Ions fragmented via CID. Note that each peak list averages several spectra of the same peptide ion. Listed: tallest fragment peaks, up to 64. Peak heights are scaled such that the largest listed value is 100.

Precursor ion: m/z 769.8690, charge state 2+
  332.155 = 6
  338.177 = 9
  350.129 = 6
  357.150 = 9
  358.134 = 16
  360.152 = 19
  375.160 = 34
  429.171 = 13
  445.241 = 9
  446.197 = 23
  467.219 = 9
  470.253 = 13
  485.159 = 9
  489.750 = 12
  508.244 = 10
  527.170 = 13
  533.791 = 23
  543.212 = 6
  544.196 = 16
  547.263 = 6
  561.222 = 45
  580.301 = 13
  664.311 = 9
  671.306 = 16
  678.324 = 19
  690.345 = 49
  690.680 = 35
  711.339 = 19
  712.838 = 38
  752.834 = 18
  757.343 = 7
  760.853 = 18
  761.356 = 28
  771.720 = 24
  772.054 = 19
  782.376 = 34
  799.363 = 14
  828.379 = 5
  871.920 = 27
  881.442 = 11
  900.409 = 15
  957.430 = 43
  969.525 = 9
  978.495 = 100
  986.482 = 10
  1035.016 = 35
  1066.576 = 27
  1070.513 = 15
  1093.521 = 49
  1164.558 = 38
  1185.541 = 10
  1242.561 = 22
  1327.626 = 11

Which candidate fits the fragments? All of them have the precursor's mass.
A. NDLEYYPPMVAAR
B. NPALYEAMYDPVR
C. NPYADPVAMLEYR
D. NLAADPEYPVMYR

Choice C (NPYADPVAMLEYR).

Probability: 99%
Explained peaks: int PYA = 332.155, y2 = 338.177, int YAD = 350.129, b3-18 = 357.150, b3-17 = 358.134, b3 = 375.160, b4-17 = 429.171, b4 = 446.197, y3 = 467.219, y8^2+ = 489.750, b5-18 = 543.212, b5-17 = 544.196, y9^2+ = 547.263, b5 = 561.222, y4 = 580.301, y11^2+ = 664.311, y5 = 711.339, y12^2+ = 712.838, b7 = 757.343, prec-18^2+ = 760.853, prec-18^2+ isotope = 761.356, y6 = 782.376, b8 = 828.379, y7 = 881.442, y8 = 978.495, y9 = 1093.521, y10 = 1164.558, y11 = 1327.626